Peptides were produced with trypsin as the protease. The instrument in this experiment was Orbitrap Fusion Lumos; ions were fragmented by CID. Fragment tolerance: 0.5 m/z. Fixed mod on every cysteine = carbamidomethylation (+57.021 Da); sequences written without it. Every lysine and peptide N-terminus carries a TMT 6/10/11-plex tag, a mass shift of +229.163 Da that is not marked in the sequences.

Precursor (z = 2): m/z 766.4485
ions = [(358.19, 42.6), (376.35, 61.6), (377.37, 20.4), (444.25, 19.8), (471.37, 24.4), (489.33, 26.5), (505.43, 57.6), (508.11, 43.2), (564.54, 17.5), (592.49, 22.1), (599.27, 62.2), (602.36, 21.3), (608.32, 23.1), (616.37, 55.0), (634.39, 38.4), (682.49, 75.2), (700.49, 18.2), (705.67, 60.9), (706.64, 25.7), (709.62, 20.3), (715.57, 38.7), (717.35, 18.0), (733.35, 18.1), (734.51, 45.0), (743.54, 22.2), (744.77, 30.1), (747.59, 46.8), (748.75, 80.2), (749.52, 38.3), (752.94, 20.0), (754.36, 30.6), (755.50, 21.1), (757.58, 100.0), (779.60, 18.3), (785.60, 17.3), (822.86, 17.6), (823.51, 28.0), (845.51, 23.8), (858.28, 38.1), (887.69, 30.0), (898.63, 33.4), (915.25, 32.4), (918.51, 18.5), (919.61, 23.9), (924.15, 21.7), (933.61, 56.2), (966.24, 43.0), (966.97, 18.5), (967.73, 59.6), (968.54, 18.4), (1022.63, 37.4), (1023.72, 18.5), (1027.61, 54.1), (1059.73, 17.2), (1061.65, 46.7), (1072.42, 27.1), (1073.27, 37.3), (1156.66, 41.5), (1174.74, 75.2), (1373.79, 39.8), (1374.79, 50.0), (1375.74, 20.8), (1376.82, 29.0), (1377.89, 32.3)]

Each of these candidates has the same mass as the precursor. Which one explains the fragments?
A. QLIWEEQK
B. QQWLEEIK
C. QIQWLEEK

C.

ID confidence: 99%
Fragment assignments:
358.19 b1+
376.35 y1+
377.37 y1+ isotope
471.37 b2+
505.43 y2+
634.39 y3+
747.59 y4+
757.58 prec-H2O++
785.60 b4+
898.63 b5+
933.61 y5+
1027.61 b6+
1061.65 y6+
1156.66 b7+
1174.74 y7+